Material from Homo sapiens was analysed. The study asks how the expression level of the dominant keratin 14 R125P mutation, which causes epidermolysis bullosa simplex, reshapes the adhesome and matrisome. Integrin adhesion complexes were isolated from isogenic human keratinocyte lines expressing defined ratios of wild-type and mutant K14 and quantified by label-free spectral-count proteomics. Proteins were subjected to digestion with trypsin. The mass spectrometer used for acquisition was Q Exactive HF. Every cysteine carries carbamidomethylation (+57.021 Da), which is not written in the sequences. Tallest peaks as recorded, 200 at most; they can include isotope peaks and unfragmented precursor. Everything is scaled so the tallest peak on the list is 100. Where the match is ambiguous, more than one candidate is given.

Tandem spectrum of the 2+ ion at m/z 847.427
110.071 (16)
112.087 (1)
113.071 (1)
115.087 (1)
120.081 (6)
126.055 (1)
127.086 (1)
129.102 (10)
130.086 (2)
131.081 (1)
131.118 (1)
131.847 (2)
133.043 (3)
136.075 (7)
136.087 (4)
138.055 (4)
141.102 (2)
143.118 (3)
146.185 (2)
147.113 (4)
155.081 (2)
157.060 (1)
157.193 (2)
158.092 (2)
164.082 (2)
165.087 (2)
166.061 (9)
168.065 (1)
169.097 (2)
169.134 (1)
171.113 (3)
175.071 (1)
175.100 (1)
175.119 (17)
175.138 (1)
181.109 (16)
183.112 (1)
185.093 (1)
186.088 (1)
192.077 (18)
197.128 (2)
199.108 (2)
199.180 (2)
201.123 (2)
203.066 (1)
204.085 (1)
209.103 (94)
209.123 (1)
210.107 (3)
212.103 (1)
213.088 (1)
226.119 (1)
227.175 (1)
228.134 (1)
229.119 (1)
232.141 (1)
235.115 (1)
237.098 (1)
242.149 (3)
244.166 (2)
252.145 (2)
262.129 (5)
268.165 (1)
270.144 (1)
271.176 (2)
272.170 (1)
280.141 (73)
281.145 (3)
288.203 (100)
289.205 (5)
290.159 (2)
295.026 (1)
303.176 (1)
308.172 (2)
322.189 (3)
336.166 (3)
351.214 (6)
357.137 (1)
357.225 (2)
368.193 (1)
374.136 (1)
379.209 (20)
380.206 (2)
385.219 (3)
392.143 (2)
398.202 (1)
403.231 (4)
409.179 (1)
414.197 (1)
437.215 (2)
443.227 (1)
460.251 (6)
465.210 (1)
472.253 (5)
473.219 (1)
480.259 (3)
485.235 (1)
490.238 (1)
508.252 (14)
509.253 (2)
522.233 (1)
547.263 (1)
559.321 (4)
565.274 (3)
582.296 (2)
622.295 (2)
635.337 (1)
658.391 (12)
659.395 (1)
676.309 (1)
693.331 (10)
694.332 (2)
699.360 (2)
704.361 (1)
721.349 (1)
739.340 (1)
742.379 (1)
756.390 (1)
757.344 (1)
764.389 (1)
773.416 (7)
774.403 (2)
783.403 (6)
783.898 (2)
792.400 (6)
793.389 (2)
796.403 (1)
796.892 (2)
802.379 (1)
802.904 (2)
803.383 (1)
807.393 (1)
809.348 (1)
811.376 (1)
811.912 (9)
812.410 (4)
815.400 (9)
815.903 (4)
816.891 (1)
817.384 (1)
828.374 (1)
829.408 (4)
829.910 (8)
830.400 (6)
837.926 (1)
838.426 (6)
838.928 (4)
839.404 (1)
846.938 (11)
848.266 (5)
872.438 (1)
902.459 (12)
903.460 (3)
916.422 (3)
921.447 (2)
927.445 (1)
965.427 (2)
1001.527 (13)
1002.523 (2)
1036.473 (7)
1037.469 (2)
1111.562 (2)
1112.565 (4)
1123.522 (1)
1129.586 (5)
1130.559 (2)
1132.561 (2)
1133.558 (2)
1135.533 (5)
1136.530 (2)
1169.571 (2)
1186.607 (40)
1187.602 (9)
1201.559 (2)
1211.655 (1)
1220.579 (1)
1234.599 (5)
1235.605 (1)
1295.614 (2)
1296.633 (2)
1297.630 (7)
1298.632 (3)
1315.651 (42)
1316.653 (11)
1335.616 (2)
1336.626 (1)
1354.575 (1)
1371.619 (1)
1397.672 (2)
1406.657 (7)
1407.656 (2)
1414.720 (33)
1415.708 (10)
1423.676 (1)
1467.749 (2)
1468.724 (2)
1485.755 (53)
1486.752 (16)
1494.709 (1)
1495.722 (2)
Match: AHAVEGQVEDVVGN[Deamidated]LR [99%]
Theoretical neutral mass: 1692.8431 Da
Share of listed intensity explained: 73%
Backbone bonds with an ion: 15 of 15
Protein match: Laminin subunit beta-3 (LAMB3, Q13751)
Position in protein: 973-988
Organism: Homo sapiens
Neutral mass: 1692.839 Da
Residues whose order the peaks leave open: none
Peak annotations: y2 at 288.203 | b2 at 209.103 | b3 at 280.141 | y14 at 1485.755 | y12 at 1315.651 | y11 at 1186.607 | y13 at 1414.720 | b4 at 379.209 | y1 at 175.119 | a2 at 181.109 | y14 isotope at 1486.752 | H immonium at 110.071 | b5 at 508.252 | y9 at 1001.527 | y6 at 658.391 | y8 at 902.459 | y12 isotope at 1316.653 | b7 at 693.331 | y15++ at 811.912 | y11 isotope at 1187.602 | y12-H2O at 1297.630 | b14 at 1406.657 | y7 at 773.416 | b10 at 1036.473 | y4 at 460.251 | prec-H2O++ at 838.426 | a4 at 351.214 | b8 at 792.400 | b11 at 1135.533 | y2 isotope at 289.205 | b3-H2O at 262.129 | b12 at 1234.599 | y10 at 1129.586 | y3 at 403.231 | y15++ isotope at 812.410 | y5 at 559.321 | y10-NH3 at 1112.565 | prec-H2O++ isotope at 838.928 | b6 at 565.274 | b2 isotope at 210.107 | y3-H2O at 385.219 | AV internal at 171.113 | y12-H2O isotope at 1298.632 | y8 isotope at 903.460 | b3 isotope at 281.145 | a5 at 480.259 | AV-CO internal at 143.118 | b9 at 921.447 | HAVE internal at 437.215 | HAV internal at 308.172 | b14 isotope at 1407.656 | b5 isotope at 509.253 | y14-H2O at 1467.749 | y11-NH3 at 1169.571 | b11 isotope at 1136.530 | y9 isotope at 1002.523 | y15-H2O++ at 802.904 | y1-NH3 at 158.092 | VE-CO internal at 201.123 | y14-NH3 at 1468.724 | a3 at 252.145 | y2-NH3 at 271.176 | b10 isotope at 1037.469 | b7 isotope at 694.332 | GQ internal at 186.088 | y6 isotope at 659.395 | b6-H2O at 547.263 | b5-H2O at 490.238 | y4-NH3 at 443.227 | b12 isotope at 1235.605 | R-NH3 immonium at 112.087 | QV internal at 228.134 | VE internal at 229.119 | b7-NH3 at 676.309 | VEGQ internal at 414.197 | y7-NH3 at 756.390